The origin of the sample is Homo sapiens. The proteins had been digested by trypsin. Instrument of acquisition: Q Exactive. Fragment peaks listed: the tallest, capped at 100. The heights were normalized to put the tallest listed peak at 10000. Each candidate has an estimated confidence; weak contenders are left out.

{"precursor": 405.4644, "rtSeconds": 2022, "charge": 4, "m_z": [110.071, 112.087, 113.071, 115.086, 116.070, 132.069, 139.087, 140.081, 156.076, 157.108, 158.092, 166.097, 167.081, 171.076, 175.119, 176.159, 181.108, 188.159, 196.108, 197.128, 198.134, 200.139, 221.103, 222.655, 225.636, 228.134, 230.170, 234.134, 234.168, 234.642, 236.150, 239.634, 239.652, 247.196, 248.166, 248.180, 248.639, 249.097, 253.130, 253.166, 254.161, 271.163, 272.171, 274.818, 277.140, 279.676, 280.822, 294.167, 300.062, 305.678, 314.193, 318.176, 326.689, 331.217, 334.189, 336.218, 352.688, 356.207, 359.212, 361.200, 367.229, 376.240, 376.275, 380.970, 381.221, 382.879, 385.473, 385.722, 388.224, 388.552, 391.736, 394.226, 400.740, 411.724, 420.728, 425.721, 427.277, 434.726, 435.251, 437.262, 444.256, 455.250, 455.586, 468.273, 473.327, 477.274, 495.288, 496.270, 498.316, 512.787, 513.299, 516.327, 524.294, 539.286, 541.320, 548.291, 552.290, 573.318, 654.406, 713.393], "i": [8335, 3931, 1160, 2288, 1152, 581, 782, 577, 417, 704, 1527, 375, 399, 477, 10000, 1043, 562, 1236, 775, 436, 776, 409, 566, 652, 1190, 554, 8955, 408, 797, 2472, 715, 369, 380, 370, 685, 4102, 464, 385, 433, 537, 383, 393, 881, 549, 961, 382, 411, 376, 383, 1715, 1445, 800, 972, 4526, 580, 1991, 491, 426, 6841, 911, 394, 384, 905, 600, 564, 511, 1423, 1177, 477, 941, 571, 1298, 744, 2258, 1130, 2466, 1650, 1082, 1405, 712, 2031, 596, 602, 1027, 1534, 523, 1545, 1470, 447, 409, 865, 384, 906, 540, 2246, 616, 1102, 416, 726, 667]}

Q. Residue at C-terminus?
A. R (arginine).

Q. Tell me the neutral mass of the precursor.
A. (m/z − 1.00728) × 4 = 1617.828 Da.

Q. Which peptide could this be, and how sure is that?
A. [TMT6plex]-EHRS[Phospho]ELNLRR
Match confidence: very strong

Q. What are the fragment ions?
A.
ion	m/z
imm. H	110.071
imm. R-NH3	112.087
y1-H2O	157.108
y1-NH3	158.092
y1	175.119
internal LN-CO	200.139
y3++	222.655
internal LN	228.134
intact tag	230.170
b2-H2O++	239.634
b2++	248.639
y4-NH3++	271.163
y4++	279.676
internal HR	294.167
y2-NH3	314.193
b3-NH3++	318.176
b3++	326.689
y2	331.217
y5++	336.218
b1	359.212
b4-H3PO4++	361.200
parent-H3PO4++++	380.970
parent-H3PO4++++ iso1	381.221
y6-H2O++	391.736
y6++	400.740
b5-H3PO4++	425.721
y3-NH3	427.277
y7-H3PO4++	435.251
a2	468.273
b2	496.270
y8-H3PO4++	513.299
b7-H3PO4++	539.286
y4-NH3	541.320
y5-NH3	654.406